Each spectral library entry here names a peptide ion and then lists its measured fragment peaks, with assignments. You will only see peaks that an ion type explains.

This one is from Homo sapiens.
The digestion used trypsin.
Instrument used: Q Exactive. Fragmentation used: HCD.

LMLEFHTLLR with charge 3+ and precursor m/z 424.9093
102.055|7.6 <immonium E>
104.053|25.8 <immonium M>
110.071|53.2 <immonium H>
112.087|1.4 <immonium R-NH3>
120.081|24.6 <immonium F>
158.092|4.6 <y1-NH3>
175.119|30.8 <y1>
187.144|2.5 <internal TL-CO>
197.128|7.5 <internal TL-H2O>
215.139|30.9 <internal TL>
217.137|100.0 <a2>
239.113|5.9 <internal HT>
243.133|23.8 <internal LE>
245.131|22.0 <b2>
257.139|8.8 <internal FH-CO>
271.176|8.1 <y2-NH3>
285.134|22.7 <internal FH>
288.202|7.1 <y2>
311.194|26.9 <y5-H2O^2>
320.199|34.8 <y5^2>
368.171|3.9 <internal FHT-H2O>
374.172|6.0 <internal MLE>
384.728|15.1 <y6-H2O^2>
386.183|4.9 <internal FHT>
393.735|9.6 <y6^2>
396.165|3.5 <internal EFH-H2O>
401.286|17.5 <y3>
414.178|4.5 <internal EFH>
449.248|12.3 <y7-H2O^2>
458.254|3.7 <y7^2>
465.282|2.6 <internal HTLL>
484.322|5.6 <y4-H2O>
485.311|3.0 <y4-NH3>
499.264|3.4 <internal FHTL>
502.334|65.6 <y4>
505.790|2.9 <y8-H2O^2>
514.798|8.0 <y8^2>
580.315|1.5 <y9^2>
621.381|7.0 <y5-H2O>
622.369|3.1 <y5-NH3>
639.392|34.8 <y5>
768.447|3.6 <y6-H2O>
786.459|35.3 <y6>
897.494|6.7 <y7-H2O>
915.502|28.2 <y7>
1028.580|4.3 <y8>
How sure: very high, 99%

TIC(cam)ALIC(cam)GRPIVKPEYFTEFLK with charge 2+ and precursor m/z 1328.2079
120.081|37.4 <immonium F>
129.102|40.8 <y1-H2O>
130.086|23.6 <y1-NH3>
133.043|47.2 <immonium C(cam)>
136.075|22.5 <immonium Y>
147.112|41.9 <y1>
187.144|82.0 <a2>
215.138|47.0 <b2>
227.102|47.6 <internal PE>
232.074|37.6 <internal C(cam)A>
260.197|28.3 <y2>
345.158|56.8 <internal IC(cam)A>
355.197|49.1 <internal KPE>
375.168|50.9 <b3>
378.165|24.3 <internal FTE>
390.164|34.1 <internal PEY>
407.264|76.3 <y3>
428.196|34.7 <b4-H2O>
446.205|99.9 <b4>
531.293|22.5 <a5>
536.307|46.9 <y4>
537.234|20.0 <internal PEYF>
541.280|66.3 <b5-H2O>
559.291|44.1 <b5>
637.352|52.9 <y5>
654.359|18.5 <b6-H2O>
767.326|20.4 <internal PEYFTE>
784.431|29.3 <y6>
947.481|32.4 <y7>
1045.525|89.8 <b9>
1125.059|25.0 <b19^2>
1155.557|21.9 <y9-H2O>
1173.583|79.2 <y9>
1198.594|22.0 <b20^2>
1255.131|21.3 <b21^2>
1255.661|47.9 <b11>
1301.661|19.3 <y10>
1319.202|37.4 <parent-H2O^2>
1354.732|83.3 <b12>
1482.822|100.0 <b13>
How sure: very high, 99%

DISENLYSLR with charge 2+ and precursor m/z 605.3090
136.076|42.8 <immonium Y>
158.092|2.8 <y1-NH3>
175.119|11.9 <y1>
201.123|100.0 <a2>
229.118|13.8 <b2>
298.139|3.7 <b3-H2O>
331.123|5.8 <internal SEN>
375.235|10.5 <y3>
444.207|3.3 <internal ISEN>
538.297|30.1 <y4>
651.380|12.0 <y5>
765.423|20.1 <y6>
894.467|7.6 <y7>
964.477|4.1 <y8-NH3>
981.498|45.9 <y8>
How sure: very high, 99%